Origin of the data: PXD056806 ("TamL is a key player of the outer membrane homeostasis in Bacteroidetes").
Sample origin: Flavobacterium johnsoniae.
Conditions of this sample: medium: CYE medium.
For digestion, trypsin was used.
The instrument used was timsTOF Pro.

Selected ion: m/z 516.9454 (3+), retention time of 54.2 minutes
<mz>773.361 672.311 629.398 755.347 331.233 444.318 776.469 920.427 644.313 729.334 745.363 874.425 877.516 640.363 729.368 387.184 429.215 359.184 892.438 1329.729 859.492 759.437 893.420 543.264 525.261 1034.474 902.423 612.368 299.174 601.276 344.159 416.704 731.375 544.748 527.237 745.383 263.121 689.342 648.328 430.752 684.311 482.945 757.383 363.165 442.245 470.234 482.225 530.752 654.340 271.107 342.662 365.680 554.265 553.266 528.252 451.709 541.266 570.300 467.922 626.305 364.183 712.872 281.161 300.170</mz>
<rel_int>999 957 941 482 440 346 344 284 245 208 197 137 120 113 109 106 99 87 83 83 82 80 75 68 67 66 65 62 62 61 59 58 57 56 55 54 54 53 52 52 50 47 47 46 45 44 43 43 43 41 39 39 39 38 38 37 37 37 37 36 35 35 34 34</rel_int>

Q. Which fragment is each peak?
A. 331.233 y3, 359.184 b3, 363.165 int. TFN, 387.184 b7^2, 430.752 y8-17^2, 444.318 y4, 451.709 b8-18^2, 470.234 int. RPSE, 525.261 b5-18, 543.264 b5, 544.748 b10-17^2, 553.266 b10^2, 601.276 b11-17^2, 612.368 y6-17, 629.398 y6, 672.311 b6, 745.363 a7, 755.347 b7-18, 759.437 y7-17, 773.361 b7, 776.469 y7, 859.492 y8-18, 877.516 y8, 892.438 a8, 902.423 b8-18, 920.427 b8, 1034.474 b9, 1329.729 y12-17

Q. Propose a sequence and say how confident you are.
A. AMRPSETFNAIIAK (99%)

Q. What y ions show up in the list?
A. y3, y4, y6, y7 and y8.